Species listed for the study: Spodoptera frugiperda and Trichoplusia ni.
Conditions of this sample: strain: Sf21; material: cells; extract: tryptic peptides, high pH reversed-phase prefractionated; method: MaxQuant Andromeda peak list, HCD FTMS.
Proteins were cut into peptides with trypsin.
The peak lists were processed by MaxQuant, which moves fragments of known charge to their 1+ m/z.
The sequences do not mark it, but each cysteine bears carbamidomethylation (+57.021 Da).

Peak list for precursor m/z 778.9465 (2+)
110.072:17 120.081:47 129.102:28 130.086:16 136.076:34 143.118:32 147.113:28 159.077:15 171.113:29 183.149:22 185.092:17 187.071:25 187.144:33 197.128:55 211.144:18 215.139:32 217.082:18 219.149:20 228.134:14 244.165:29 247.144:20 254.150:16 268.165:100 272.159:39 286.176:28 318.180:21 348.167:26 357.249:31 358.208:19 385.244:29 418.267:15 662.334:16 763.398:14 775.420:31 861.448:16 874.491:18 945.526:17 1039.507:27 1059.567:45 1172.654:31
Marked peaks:
147.113,y1 +K
418.267,y4 +TVA
662.334,y6 +ED
775.420,y7 +L
874.491,y8 +V
945.526,y9 +A
1059.567,y10 +N
1172.654,y11 +I
215.139,b2 +IT
286.176,b3 +A
385.244,b4 +V
129.102,y1-18
130.086,y1-17
197.128,b2-18
268.165,b3-18
187.144,a2
357.249,a4
143.118,AV-28 internal
171.113,AV internal
217.082,DT internal
228.134,IN internal
254.150,TAV-18 internal
272.159,TAV internal
Potential peptides:
1) ITAVINAVLEDTVAK (0.99)
PTMs: none
Elemental formula: C69H121N17O23
Error: -2.4 ppm
Explained intensity: 64%
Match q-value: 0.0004
Source protein: RNA cytidine acetyltransferase (LOC118271275, A0A9R0DR79)
Organism: Spodoptera frugiperda